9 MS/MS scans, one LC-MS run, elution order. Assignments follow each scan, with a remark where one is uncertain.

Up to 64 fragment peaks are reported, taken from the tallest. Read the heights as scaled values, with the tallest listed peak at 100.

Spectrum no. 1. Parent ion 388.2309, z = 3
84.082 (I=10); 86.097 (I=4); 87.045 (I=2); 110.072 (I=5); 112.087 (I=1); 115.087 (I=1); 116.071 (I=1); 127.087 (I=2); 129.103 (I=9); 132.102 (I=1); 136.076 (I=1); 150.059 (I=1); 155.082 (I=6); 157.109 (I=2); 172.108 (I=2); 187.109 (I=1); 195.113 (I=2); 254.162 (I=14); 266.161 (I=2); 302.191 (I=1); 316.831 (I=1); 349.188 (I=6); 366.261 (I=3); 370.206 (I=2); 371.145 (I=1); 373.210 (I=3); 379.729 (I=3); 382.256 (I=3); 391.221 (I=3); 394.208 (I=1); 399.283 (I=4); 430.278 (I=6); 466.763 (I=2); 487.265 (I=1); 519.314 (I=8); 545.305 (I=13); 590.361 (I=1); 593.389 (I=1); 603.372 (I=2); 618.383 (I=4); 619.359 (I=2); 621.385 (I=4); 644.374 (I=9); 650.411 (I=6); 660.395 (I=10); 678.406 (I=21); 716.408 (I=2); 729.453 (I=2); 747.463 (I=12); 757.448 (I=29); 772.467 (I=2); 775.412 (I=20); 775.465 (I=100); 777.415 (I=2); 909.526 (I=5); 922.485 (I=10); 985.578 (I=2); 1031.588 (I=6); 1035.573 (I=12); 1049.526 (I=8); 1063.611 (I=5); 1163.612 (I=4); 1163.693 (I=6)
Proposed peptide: RPHKVDGRVV
Confidence: secure, 99%
Calculated monoisotopic mass: 1161.6731 Da
Intensity explained: 20%
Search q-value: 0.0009
Assignments:
m/z 254.162: b2+
m/z 545.305: y5+
m/z 84.082: imm. K-NH3
m/z 644.374: y6+
m/z 519.314: b4+
m/z 430.278: y4+
m/z 909.526: y8+
m/z 110.072: imm. H
m/z 618.383: b5+
m/z 391.221: b3+
m/z 373.210: b3-H2O+
m/z 772.467: y7+
m/z 112.087: imm. R-NH3
m/z 187.109: b3-H2O++

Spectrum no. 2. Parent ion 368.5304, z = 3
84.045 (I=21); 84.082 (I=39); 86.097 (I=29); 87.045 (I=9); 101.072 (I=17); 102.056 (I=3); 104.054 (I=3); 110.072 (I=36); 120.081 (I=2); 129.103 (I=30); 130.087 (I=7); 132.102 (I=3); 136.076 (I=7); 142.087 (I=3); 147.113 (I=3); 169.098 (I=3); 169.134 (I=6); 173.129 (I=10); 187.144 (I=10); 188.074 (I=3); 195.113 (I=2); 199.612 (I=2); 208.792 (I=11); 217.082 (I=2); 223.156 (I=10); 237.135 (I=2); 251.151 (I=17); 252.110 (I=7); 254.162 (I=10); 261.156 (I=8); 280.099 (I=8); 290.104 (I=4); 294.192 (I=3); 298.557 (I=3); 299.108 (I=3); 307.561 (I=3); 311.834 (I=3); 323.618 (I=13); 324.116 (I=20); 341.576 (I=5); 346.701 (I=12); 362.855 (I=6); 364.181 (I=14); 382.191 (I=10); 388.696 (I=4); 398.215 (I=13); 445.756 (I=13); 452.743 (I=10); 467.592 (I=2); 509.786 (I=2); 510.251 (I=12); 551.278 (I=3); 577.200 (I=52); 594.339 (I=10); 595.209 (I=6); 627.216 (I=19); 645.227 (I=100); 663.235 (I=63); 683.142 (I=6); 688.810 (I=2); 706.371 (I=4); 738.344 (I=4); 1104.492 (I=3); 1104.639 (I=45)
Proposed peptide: HLMQPVHNK
Confidence: secure, 99%
Calculated monoisotopic mass: 1102.5706 Da
Intensity explained: 37%
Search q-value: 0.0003
Protein: RNA/RNP complex-1-interacting phosphatase (DUSP11, O75319)
Species: Homo sapiens
Assignments:
m/z 84.082: imm. K-NH3
m/z 110.072: imm. H
m/z 129.103: y1-H2O+
m/z 86.097: imm. L/I
m/z 84.045: imm. Q-NH3
m/z 101.072: imm. Q
m/z 251.151: b2+
m/z 364.181: b3-H2O+
m/z 398.215: y3+
m/z 510.251: b4+
m/z 594.339: y5+
m/z 223.156: a2+
m/z 382.191: b3+
m/z 261.156: y2+
m/z 130.087: y1-NH3+
m/z 362.855: precursor-NH3+++
m/z 706.371: b6+
m/z 147.113: y1+
m/z 104.054: imm. M
m/z 199.612: y3++

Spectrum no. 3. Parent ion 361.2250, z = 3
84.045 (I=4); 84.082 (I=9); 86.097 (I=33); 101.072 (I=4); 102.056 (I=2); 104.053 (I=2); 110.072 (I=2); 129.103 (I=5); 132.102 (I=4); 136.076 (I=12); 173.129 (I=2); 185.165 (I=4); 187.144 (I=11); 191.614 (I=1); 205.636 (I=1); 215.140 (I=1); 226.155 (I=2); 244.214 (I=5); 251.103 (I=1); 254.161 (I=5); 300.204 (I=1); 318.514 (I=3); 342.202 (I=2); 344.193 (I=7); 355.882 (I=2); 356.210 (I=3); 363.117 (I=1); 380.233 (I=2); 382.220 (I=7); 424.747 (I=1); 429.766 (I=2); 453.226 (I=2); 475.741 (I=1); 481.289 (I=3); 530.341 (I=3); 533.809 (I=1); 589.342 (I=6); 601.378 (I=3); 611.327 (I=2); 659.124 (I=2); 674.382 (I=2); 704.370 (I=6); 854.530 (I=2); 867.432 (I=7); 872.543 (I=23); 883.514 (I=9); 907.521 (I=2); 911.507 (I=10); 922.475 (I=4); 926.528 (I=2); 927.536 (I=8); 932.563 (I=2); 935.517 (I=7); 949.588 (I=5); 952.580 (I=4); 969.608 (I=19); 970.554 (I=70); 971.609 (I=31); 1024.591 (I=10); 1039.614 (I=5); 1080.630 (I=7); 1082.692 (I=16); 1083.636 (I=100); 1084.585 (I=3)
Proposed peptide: RPQVANKRL
Confidence: probable, 90%
Calculated monoisotopic mass: 1080.6516 Da
Intensity explained: 15%
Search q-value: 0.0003
Protein: Probable tRNA (uracil-O(2)-)-methyltransferase (TRMT44, Q8IYL2)
Species: Homo sapiens
Assignments:
m/z 86.097: imm. L/I
m/z 84.082: imm. K-NH3
m/z 382.220: b3+
m/z 254.161: b2+
m/z 84.045: imm. Q-NH3
m/z 101.072: imm. Q
m/z 132.102: y1+
m/z 530.341: y4+
m/z 601.378: y5+
m/z 481.289: b4+
m/z 932.563: b8-H2O+
m/z 191.614: b3++

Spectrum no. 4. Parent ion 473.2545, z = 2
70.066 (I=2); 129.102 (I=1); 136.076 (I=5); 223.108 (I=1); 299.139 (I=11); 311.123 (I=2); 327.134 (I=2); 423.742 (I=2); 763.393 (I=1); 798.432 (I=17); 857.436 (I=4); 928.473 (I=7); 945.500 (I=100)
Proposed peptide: APRNRGAGF
Confidence: uncertain, 60%
Assignments:
m/z 945.500: precursor+
m/z 857.436: y8-NH3+
m/z 70.066: imm. P
m/z 763.393: b8-NH3+
m/z 223.108: y2+

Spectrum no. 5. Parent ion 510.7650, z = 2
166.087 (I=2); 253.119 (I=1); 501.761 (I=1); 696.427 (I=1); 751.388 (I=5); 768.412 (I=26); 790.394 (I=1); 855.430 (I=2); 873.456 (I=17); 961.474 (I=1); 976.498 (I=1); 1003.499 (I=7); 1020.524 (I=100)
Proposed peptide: RARPATDSF
Confidence: probable, 90%
Calculated monoisotopic mass: 1019.5148 Da
Intensity explained: 82%
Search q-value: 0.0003
Protein: Eukaryotic translation initiation factor 4B (EIF4B, P23588)
Species: Homo sapiens
Assignments:
m/z 1020.524: precursor+
m/z 768.412: b7+
m/z 751.388: b7-NH3+
m/z 855.430: b8+
m/z 166.087: y1+
m/z 501.761: precursor-H2O++
m/z 253.119: y2+

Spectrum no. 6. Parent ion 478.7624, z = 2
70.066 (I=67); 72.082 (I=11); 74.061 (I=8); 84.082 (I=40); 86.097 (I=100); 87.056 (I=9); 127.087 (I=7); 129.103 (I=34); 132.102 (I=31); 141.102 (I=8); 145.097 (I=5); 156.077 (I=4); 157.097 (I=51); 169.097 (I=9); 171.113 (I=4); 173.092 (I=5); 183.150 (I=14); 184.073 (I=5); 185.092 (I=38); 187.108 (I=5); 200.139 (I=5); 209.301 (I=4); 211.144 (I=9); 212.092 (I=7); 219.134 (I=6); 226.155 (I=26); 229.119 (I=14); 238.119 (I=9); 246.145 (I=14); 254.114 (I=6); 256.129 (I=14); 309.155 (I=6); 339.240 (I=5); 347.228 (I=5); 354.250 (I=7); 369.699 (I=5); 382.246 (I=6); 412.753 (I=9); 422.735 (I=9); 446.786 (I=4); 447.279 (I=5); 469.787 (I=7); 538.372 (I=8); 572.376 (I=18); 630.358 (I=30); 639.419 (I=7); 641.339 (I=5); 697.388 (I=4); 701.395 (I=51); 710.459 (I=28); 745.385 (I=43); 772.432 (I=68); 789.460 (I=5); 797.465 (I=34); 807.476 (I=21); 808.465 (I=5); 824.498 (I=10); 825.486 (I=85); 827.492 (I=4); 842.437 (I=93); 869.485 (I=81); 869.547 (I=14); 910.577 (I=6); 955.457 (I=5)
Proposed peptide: SPAATRGPSL
Confidence: secure, 99%
Calculated monoisotopic mass: 955.5087 Da
Intensity explained: 47%
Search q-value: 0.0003
Protein: 3'-5' exoribonuclease HELZ2 (HELZ2, Q9BYK8)
Species: Homo sapiens
Assignments:
m/z 86.097: imm. L/I
m/z 869.485: y9+
m/z 772.432: y8+
m/z 70.066: imm. P
m/z 701.395: y7+
m/z 157.097: a2+
m/z 185.092: b2+
m/z 132.102: y1+
m/z 630.358: y6+
m/z 256.129: b3+
m/z 238.119: b3-H2O+
m/z 169.097: internal PA
m/z 74.061: imm. T
m/z 141.102: internal PA-CO
m/z 309.155: b4-H2O+
m/z 219.134: y2+
m/z 641.339: b7+
m/z 145.097: internal AT-CO
m/z 369.699: b8++
m/z 173.092: internal AT
Likely interfering peptide: KPKIATANL [z=2] - b2+ 226.155, y2+ 246.145, b3+ 354.250, b5+ 538.372, b6+ 639.419, b7+ 710.459, b8+ 824.498

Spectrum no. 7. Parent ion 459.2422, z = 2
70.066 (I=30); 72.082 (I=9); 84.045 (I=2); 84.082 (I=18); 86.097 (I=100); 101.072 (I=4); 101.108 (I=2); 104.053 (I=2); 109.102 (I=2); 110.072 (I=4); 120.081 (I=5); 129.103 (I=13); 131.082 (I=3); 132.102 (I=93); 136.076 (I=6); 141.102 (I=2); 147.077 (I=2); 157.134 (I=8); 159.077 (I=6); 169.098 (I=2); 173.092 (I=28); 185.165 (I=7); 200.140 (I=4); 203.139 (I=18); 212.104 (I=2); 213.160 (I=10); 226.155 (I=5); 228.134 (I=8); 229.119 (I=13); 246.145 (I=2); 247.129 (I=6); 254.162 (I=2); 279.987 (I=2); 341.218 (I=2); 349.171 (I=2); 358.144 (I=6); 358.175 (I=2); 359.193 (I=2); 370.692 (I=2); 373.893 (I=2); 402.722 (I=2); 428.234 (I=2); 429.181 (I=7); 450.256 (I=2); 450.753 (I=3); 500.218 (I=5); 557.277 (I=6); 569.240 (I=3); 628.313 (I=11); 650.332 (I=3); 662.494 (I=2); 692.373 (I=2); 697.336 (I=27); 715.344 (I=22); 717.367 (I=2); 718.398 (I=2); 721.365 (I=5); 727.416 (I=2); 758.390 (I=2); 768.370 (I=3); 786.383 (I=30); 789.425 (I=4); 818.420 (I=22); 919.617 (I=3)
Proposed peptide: KPMEAASAI
Confidence: secure, 99%
Calculated monoisotopic mass: 916.4688 Da
Intensity explained: 66%
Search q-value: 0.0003
Protein: Guanine nucleotide-binding protein-like 3 (GNL3, Q9BVP2)
Species: Homo sapiens
Assignments:
m/z 86.097: imm. L/I
m/z 132.102: y1+
m/z 70.066: imm. P
m/z 786.383: b8+
m/z 697.336: b7-H2O+
m/z 715.344: b7+
m/z 203.139: y2+
m/z 84.082: imm. K-NH3
m/z 628.313: b6+
m/z 429.181: internal PMEA
m/z 159.077: internal AS
m/z 358.144: internal PME
m/z 557.277: b5+
m/z 500.218: internal PMEAA
m/z 226.155: b2+
m/z 131.082: internal AS-CO
m/z 768.370: b8-H2O+
m/z 349.171: b7-H2O++
m/z 758.390: a8+
m/z 358.175: b7++
m/z 84.045: imm. E-H2O
m/z 101.108: a1+
m/z 104.053: imm. M

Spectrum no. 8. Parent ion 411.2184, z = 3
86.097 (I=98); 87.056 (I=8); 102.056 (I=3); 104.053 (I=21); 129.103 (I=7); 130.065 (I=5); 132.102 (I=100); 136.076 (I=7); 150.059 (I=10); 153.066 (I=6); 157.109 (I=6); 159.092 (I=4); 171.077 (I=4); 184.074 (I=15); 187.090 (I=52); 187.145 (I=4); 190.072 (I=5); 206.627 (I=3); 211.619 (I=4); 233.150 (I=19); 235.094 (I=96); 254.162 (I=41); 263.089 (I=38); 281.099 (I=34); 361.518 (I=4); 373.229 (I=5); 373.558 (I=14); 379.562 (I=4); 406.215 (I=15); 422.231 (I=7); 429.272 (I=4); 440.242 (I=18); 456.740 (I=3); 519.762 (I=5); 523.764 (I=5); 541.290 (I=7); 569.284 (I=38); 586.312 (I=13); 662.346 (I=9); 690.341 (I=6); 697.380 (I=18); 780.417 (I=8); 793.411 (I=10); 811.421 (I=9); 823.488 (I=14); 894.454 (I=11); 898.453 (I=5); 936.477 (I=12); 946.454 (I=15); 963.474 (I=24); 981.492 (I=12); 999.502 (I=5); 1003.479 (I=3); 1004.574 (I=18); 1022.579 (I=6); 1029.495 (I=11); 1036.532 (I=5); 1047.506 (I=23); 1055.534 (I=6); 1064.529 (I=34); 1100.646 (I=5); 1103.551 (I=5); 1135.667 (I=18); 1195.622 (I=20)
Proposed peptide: RPWEKNSTTL
Confidence: secure, 99%
Calculated monoisotopic mass: 1230.6357 Da
Intensity explained: 40%
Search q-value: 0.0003
Protein: Vasodilator-stimulated phosphoprotein (VASP, P50552)
Species: Homo sapiens
Assignments:
m/z 132.102: y1+
m/z 86.097: imm. L/I
m/z 254.162: b2+
m/z 569.284: b4+
m/z 233.150: y2+
m/z 697.380: b5+
m/z 440.242: b3+
m/z 406.215: b6++
m/z 981.492: b8-H2O+
m/z 793.411: b6-H2O+
m/z 811.421: b6+
m/z 87.056: imm. N
m/z 422.231: b3-H2O+
m/z 541.290: a4+
m/z 898.453: b7+
m/z 999.502: b8+
m/z 159.092: imm. W
m/z 211.619: b3-H2O++
m/z 102.056: imm. E

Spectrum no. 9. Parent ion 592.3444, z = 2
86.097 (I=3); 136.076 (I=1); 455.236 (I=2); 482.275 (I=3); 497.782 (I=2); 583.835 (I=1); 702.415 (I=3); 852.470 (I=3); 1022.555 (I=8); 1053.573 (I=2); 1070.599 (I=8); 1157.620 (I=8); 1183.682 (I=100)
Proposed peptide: IPRDVRDTVL
Confidence: probable, 90%
Calculated monoisotopic mass: 1182.6721 Da
Intensity explained: 85%
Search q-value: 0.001
Protein: Zinc finger CCCH domain-containing protein 18 (ZC3H18, Q86VM9)
Species: Homo sapiens
Assignments:
m/z 1183.682: precursor+
m/z 1070.599: y9+
m/z 852.470: b7+
m/z 482.275: b4+
m/z 86.097: imm. L/I
m/z 702.415: y6+
m/z 1053.573: y9-NH3+
m/z 583.835: precursor-NH3++

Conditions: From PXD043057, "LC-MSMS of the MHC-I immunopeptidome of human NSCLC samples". Organism of origin: Homo sapiens. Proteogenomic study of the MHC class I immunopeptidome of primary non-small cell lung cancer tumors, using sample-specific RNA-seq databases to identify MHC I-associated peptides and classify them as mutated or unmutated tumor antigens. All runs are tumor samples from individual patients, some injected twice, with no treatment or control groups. Sample conditions: material: lung tumor tissue; clinical group: non-small cell lung carcinoma; extract: MHC class I immunoprecipitation (W6/32), eluted peptides. Note that the peptides were measured with no protease digestion. The instrument used was orbitrap.